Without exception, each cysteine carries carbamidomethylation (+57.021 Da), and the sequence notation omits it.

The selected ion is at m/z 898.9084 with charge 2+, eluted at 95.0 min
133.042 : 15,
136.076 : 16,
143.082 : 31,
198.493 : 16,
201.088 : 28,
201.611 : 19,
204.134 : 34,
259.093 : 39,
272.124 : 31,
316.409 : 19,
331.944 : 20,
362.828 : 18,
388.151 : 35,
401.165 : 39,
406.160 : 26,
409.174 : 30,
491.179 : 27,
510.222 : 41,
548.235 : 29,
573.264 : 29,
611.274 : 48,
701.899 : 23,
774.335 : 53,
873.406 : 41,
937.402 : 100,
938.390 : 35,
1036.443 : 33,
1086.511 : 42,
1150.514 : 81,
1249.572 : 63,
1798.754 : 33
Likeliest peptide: AAEEFVNVYYTTM(ox)DK, probability 99%
Calculated monoisotopic mass: 1795.7975 Da | Intensity explained: 67% | Protein match: NTF2-related export protein 1 (NXT1, Q9UKK6) | Residues: 16-30 | Protein's organism: Homo sapiens
Assignments: Y immonium (136.076), b2 (143.082), int(AE) (201.088), int(EE) (259.093), b3 (272.124), int(EEF-H2O) (388.151), b4 (401.165), int(EEF) (406.160), y3 (409.174), y4 (510.222), b5 (548.235), y5 (611.274), y6 (774.335), y7 (937.402), y9-CH4SO (1086.511), y9 (1150.514), y10 (1249.572)

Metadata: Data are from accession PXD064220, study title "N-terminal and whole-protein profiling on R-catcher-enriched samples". The specimen is from Homo sapiens. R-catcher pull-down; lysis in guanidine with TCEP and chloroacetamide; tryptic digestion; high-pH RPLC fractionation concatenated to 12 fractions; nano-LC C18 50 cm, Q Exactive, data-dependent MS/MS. The sample: material: cell line lysate, R-catcher-enriched proteins; treatment: R-catcher pull-down (N-terminal arginylation binder); extract: whole-protein tryptic digest, high-pH RPLC fractionated; fraction: high-pH fraction 03. Digestion of the proteins employed trypsin. Setup: Q Exactive, HCD.